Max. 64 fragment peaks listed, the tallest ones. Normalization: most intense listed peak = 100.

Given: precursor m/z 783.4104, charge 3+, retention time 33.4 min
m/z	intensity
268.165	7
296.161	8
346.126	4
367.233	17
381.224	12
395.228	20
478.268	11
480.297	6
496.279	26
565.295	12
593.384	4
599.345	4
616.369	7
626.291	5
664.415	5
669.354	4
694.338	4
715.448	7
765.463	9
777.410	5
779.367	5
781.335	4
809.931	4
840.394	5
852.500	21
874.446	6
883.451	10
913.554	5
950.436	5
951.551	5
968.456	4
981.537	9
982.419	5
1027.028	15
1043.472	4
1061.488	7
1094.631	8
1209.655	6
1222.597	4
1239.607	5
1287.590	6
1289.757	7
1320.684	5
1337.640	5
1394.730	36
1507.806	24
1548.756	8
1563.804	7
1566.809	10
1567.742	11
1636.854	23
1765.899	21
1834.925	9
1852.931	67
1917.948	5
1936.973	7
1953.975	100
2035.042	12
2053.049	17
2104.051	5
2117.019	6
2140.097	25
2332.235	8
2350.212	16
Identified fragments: 1953.975 y17; 1852.931 y16; 1394.730 y12; 496.279 b5; 1507.806 y13; 1636.854 y14; 1765.899 y15; 852.500 y7; 395.228 b4; 367.233 a4; 2053.049 y18; 1027.028 y18^2; 2035.042 y18-H2O; 565.295 b6-H2O; 478.268 b5-H2O; 883.451 y15^2; 1834.925 y16-H2O; 981.537 y8; 1094.631 y9; 296.161 b3; 1936.973 y17-NH3; 616.369 y5; 268.165 a3; 874.446 y15-H2O^2; 1209.655 y10; 1320.684 y11-NH3; 777.410 parent-H2O^3; 669.354 y11^2; 809.931 y14-H2O^2; 599.345 y5-NH3; 694.338 b7-H2O; 346.126 SEE internal
Suggested sequence: (pyro)-EAIVTSEELGQDLEHVEVLQK
Match confidence: 70%

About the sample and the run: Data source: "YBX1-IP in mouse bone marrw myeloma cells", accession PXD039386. Sample organism: Mus musculus. Experimental condition: material: bone marrow myeloma cells; treatment: immunoprecipitation with anti-YBX1 antibody; extract: YBX1 immunoprecipitate, in-gel trypsin digest. Proteolysis: trypsin. Instrument: Q Exactive HF (fragmentation by CID).